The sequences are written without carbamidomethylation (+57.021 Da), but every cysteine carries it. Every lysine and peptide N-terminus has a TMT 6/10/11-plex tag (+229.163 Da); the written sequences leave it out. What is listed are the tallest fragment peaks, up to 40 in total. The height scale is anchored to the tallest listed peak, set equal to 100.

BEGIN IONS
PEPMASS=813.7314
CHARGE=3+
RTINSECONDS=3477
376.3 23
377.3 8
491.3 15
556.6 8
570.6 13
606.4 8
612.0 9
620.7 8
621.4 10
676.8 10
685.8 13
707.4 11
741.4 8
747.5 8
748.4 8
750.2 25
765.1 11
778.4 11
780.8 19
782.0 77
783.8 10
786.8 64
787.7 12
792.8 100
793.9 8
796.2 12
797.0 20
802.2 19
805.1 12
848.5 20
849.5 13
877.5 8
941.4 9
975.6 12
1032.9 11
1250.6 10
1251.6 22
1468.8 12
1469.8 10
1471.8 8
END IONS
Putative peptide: ELFQTPGHTEESM[Oxidation]TDDK
Conf.: 0.99
Modified residues: oxidation on M13; Species: Homo sapiens; Observed mass: 2438.172 Da; Order not fixed by the main ion series: E1-Q4, P6-H8, S12-M13
Matched peaks:
- 750.2: b11++
- 376.3: y1+
- 848.5: b5+
- 491.3: y2+
- 570.6: b8++
- 685.8: b10++
- 849.5: b5+ 13C
- 1032.9: b16++ or y16-NH3++
- 707.4: y4+
- 941.4: y6+
- 612.0: b9-H2O++
- 606.4: y3+
- 620.7: b9++
- 377.3: y1+ 13C
- 747.5: b4+

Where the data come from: The sample analysed here came from Homo sapiens. Sample details: run type: fraction series; strain: Jurkat; material: cells; health: T-cell acute lymphoblastic leukemia cell line; time: 4 hours; tmt channels: vehicle (DMSO) x3, ALV1 1 µM, ALV2 1 µM; fraction: 24. The proteins underwent trypsin digestion. Acquisition details: instrument Orbitrap Fusion Lumos, fragmentation CID. MS2 resolution: low (0.5 m/z tolerance).